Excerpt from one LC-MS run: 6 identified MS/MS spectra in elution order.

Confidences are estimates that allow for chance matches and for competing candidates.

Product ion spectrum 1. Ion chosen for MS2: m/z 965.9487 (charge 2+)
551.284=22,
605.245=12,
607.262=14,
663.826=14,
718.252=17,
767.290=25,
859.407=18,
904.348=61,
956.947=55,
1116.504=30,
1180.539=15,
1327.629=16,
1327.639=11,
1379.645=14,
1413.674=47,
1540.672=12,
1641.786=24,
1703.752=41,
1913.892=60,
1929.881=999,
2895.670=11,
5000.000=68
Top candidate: DSSIDSPILVHC(cam)SAGC(cam)GR, probability 0.90
Matched intensity: 14% | Bond coverage: 7 of 17 | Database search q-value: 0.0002 | Neutral mass: 1929.883 Da
Fragment assignments:
607.262 → y6
767.290 → y7 +C(cam)
904.348 → y8 +H
1116.504 → y10 +LV
663.826 → y12++ +PI
1413.674 → y13 +S
1641.786 → y15 +ID
605.245 → b6

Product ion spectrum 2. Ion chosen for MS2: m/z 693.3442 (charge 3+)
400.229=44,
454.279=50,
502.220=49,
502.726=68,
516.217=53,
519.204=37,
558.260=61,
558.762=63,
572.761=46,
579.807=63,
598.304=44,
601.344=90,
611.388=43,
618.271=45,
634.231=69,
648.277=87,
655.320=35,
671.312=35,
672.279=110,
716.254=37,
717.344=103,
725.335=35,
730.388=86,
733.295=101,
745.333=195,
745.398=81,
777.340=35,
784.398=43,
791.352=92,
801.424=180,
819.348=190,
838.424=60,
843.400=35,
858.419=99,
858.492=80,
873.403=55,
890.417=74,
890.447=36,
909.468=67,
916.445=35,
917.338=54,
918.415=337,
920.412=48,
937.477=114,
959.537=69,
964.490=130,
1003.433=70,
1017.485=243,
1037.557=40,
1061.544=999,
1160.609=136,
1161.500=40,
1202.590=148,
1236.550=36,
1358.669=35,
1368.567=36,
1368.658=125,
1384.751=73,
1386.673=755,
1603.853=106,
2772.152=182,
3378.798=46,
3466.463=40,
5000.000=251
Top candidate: GKDPNC(cam)FVVPYAEFHIGK, probability 0.99
Matched intensity: 45% | Bond coverage: 9 of 17 | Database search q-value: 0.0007 | Neutral mass: 2077.011 Da
Fragment assignments:
454.279 → y4
601.344 → y5 +F
730.388 → y6 +E
801.424 → y7 +A
964.490 → y8 +Y
1061.544 → y9 +P
1160.609 → y10 +V
672.279 → b6
819.348 → b7 +F
918.415 → b8 +V
1017.485 → b9 +V
784.398 → y7-NH3
791.352 → a7
890.417 → a8
519.204 → internal-PNC(cam)F
618.271 → internal-PNC(cam)FV
717.344 → internal-PNC(cam)FVV
745.333 → internal-PYAEFH

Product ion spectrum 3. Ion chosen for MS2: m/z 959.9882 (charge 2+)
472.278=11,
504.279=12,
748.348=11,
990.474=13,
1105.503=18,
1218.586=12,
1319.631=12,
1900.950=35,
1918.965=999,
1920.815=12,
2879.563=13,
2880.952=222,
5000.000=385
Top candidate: TKLEQTLDELEDSLER, probability 0.90
Matched intensity: 62% | Bond coverage: 7 of 15 | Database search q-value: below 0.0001 | Neutral mass: 1917.962 Da
Fragment assignments:
504.279 → y4
748.348 → y6 +ED
990.474 → y8 +EL
1105.503 → y9 +D
1218.586 → y10 +L
1319.631 → y11 +T
472.278 → b4
1918.965 → p

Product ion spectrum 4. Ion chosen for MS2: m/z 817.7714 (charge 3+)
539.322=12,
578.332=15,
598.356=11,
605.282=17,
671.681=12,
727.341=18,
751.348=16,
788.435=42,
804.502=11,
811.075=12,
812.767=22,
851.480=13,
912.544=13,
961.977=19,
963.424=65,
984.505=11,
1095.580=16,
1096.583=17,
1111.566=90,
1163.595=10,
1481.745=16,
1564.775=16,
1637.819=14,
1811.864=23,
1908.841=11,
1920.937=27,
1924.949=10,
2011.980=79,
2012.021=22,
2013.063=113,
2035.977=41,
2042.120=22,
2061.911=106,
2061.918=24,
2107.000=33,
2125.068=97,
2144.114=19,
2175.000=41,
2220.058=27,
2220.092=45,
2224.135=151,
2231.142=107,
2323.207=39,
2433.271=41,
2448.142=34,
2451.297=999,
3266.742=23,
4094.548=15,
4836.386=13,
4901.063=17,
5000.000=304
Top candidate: KVVLSLNSAISTFKPDVQDMMK, probability 0.90
Matched intensity: 51% | Bond coverage: 9 of 21 | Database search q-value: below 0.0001 | Neutral mass: 2450.292 Da
Fragment assignments:
751.348 → y6
963.424 → y8 +PD
1811.864 → y16
1924.949 → y17 +L
2011.980 → y18 +S
2125.068 → y19 +L
2224.135 → y20 +V
2323.207 → y21 +V
912.544 → b9
598.356 → b12-H2O++
2451.297 → p

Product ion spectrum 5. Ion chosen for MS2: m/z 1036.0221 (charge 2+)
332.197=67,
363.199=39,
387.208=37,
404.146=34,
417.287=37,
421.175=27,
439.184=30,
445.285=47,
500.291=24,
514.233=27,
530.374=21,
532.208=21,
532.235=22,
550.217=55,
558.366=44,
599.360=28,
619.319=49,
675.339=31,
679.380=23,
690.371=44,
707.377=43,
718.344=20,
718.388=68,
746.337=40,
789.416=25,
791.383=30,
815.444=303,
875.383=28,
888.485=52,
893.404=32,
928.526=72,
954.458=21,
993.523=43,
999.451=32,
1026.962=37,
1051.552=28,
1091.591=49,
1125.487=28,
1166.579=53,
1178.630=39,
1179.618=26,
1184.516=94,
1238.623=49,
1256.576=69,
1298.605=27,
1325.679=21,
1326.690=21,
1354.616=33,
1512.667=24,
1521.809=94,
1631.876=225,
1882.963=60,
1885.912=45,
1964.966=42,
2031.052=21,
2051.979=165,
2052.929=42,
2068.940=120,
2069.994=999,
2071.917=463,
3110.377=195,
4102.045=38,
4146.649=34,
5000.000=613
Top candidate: EYEQPVFSYIPPFGELR, probability 0.90
Matched intensity: 20% | Bond coverage: 7 of 16 | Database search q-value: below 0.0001 | Neutral mass: 2070.030 Da
Fragment assignments:
718.388 → y6
815.444 → y7 +P
928.526 → y8 +I
1091.591 → y9 +Y
1178.630 → y10 +S
1325.679 → y11 +F
1521.809 → y13 +PV
550.217 → b4
746.337 → b6 +PV
893.404 → b7 +F
1256.576 → b10 +SYI
404.146 → b3-H2O
532.208 → b4-H2O
1125.487 → b9-H2O
718.344 → a6
421.175 → internal-YEQ
707.377 → internal-PVFSYI
1326.690 → y11 iso1

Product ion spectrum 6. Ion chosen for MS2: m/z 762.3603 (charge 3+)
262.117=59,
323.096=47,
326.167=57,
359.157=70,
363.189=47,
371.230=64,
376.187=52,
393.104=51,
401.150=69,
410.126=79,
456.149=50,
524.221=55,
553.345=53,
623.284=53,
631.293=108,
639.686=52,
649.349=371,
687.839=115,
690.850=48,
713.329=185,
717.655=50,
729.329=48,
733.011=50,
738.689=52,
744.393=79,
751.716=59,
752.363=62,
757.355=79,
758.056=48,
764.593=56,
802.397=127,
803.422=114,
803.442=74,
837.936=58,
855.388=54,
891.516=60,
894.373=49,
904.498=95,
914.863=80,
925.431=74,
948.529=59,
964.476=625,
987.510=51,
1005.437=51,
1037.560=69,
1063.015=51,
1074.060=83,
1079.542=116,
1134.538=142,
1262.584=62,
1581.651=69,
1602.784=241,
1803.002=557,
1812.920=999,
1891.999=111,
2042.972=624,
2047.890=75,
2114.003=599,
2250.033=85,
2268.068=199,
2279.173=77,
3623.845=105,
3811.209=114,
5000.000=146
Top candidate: GNADDPIDLIQKYEEDFFR, probability 0.99
Matched intensity: 45% | Bond coverage: 9 of 18 | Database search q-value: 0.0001 | Neutral mass: 2284.059 Da
Fragment assignments:
713.329 → y5
1005.437 → y7 +YE
631.293 → y9++ +QK
687.839 → y10++ +I
1602.784 → y12 +DL
1812.920 → y14 +PI
964.476 → y15++ +D
2042.972 → y16 +D
2114.003 → y17 +A
894.373 → b9-NH3
1134.538 → b11-H2O

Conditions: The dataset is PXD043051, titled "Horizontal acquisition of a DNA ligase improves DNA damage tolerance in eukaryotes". The sample derives from Adineta vaga. Sample details: material: whole animal soluble protein extract. Protein cleavage by trypsin. Recorded on timsTOF Pro.